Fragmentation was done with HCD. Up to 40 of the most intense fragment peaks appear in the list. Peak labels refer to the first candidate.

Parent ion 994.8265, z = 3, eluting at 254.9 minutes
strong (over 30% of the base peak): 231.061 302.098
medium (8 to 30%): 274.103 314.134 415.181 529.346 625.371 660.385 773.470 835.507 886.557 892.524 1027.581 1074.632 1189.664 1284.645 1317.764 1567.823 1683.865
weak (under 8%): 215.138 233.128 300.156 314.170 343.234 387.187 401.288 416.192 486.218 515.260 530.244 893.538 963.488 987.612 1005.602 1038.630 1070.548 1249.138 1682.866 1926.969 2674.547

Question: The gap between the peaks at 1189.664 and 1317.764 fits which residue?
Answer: For a gap of 128.100, the match is lysine (K), with residue mass 128.095.

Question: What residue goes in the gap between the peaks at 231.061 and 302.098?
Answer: Observed difference: 71.037. Matching residue: alanine (A). Residue mass: 71.037.

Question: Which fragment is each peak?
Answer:
int(TL)	215.138
b2	231.061
a3	274.103
int(DAI)	300.156
b3	302.098
int(IAE)	314.170
a4	387.187
y3	401.288
b4	415.181
b5	486.218
y4	529.346
y5	660.385
y6	773.470
y7	886.557
y16²⁺	963.488
y8	987.612
y18²⁺	1070.548
y9	1074.632
y10	1189.664
y21²⁺	1249.138
y22²⁺	1284.645
y11	1317.764
y13	1567.823
y14	1682.866
y14+i	1683.865

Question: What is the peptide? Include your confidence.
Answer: DDAIAELDTLNEDSYKDSTLIMQLLR, 99%

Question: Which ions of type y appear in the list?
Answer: y3, y4, y5, y6, y7, y8, y9, y10, y11, y13, y14, y16, y18, y21 and y22.